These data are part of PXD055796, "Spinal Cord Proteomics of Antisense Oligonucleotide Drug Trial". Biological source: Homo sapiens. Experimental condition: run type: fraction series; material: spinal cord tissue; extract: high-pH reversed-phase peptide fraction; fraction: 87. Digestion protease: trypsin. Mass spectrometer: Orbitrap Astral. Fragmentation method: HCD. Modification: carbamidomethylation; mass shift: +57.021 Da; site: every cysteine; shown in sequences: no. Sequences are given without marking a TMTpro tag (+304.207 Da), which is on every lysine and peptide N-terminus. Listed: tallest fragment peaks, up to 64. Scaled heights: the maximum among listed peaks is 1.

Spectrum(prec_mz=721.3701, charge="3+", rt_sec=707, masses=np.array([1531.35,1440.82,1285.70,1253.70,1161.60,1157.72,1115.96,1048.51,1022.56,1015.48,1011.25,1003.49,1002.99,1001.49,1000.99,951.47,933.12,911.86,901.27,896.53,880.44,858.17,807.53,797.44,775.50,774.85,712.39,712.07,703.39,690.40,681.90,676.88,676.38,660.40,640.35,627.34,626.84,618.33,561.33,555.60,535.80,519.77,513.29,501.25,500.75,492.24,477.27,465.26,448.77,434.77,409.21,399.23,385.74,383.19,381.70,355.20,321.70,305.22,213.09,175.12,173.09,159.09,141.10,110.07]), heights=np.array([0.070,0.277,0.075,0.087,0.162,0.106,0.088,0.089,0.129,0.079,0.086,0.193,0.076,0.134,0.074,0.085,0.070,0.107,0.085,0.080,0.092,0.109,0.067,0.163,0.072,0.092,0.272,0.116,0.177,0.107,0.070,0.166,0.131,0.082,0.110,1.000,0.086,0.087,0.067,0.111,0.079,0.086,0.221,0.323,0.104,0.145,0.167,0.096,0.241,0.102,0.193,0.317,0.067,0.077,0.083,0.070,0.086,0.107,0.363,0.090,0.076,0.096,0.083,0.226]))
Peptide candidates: {"YRDFDIPAEFSGVWR": 0.90}
Modified residues: only the fixed ones; Elemental formula: C95[13C]7H145N23[15N]2O27; Monoisotopic mass: 2161.0917 Da; Error: -1.5 ppm; Intensity explained: 14%; Organism: Homo sapiens; Neutral mass: 2161.088 Da
Assignments: [(175.12, "y1"), (880.44, "y7"), (951.47, "y8"), (1048.51, "y9"), (1161.60, "y10"), (1001.49, "b5"), (501.25, "b5++"), (492.24, "b5-H2O++"), (159.09, "imm W")]